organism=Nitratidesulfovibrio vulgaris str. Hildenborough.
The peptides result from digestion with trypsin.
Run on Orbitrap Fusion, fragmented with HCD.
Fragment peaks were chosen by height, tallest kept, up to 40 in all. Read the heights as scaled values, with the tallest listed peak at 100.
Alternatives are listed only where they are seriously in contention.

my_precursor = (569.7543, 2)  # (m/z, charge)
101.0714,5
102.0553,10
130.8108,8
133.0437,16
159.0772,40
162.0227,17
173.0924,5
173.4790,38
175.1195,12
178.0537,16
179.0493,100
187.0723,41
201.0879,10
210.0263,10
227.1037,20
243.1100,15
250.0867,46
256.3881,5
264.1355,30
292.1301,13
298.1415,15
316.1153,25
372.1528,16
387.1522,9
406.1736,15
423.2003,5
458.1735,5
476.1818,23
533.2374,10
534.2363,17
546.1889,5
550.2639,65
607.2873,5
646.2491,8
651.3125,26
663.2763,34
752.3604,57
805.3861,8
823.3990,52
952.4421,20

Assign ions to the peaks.
m/z 102.0553: imm(E)
m/z 159.0772: a2
m/z 173.0924: internal AT
m/z 175.1195: y1
m/z 187.0723: b2
m/z 201.0879: internal AE
m/z 316.1153: b3
m/z 387.1522: b4
m/z 533.2374: y4-NH3
m/z 550.2639: y4
m/z 651.3125: y5
m/z 752.3604: y6
m/z 805.3861: y7-H2O
m/z 823.3990: y7
m/z 952.4421: y8

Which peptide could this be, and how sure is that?
DAEATTPYDR, firm, 99%